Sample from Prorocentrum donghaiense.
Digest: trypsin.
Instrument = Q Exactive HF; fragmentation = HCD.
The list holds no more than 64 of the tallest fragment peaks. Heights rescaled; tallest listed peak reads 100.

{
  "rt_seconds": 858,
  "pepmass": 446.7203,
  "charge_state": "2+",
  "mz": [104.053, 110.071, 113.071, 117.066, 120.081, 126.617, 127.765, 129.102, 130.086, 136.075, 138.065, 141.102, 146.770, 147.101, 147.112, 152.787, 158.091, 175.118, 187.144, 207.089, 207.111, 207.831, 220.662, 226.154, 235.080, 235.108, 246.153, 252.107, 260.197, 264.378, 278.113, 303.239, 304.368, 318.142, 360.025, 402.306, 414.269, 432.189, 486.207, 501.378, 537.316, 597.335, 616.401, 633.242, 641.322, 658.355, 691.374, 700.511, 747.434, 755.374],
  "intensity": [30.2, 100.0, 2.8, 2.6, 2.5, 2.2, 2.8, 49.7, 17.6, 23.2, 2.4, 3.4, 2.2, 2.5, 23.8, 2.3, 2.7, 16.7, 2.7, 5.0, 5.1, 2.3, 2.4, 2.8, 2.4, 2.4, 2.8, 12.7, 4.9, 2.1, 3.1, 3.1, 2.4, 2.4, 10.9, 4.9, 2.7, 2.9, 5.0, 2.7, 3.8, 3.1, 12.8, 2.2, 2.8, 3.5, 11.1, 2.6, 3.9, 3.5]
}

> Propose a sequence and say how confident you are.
{"HNYAM[Oxidation]LK": "firm, 99%"}

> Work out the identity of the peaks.
M immonium: 104.053
H immonium: 110.071
y1-H2O: 129.102
y1-NH3: 130.086
Y immonium: 136.075
y1: 147.112
internal-YA-CO: 207.111
b2-NH3: 235.080
internal-YA: 235.108
b2: 252.107
y2: 260.197
internal-NY: 278.113
y4-CH4SO: 414.269
b4: 486.207
b5: 633.242
y6-CH4SO: 691.374
y6: 755.374

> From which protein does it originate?
EF-hand domain-containing protein (PCOR1329_LOCUS32870, A0ABN9SV38, Prorocentrum cordatum), residues 98 to 104.

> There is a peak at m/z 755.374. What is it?
What appears at m/z 755.374 is y6, namely the last 6 residues (NYAMLK), charge 1+.

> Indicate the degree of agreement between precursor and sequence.
Calculated m/z 446.7209 implies an error of -1.4 ppm.